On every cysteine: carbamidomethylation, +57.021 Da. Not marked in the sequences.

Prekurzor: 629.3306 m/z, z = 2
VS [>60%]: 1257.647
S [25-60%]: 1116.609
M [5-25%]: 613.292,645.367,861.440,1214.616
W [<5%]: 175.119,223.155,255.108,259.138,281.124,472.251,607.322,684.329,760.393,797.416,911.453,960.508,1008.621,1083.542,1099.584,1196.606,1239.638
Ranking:
* ASATGAGPAAAEKR 90%
Modified residues: none; Mass error: -0.5 ppm; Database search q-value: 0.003; Precursor neutral mass: 1256.647 Da
Peak identities: prec+ (1257.647), y6+ (645.367), b8+ (613.292), y1+ (175.119), y12+ (1099.584), b9+ (684.329), b13+ (1083.542)

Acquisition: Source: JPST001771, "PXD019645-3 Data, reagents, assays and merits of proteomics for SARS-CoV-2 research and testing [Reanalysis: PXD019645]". Recorded for this sample: material: cells. For digestion, trypsin was used. Spectrometer: Orbitrap Fusion Lumos.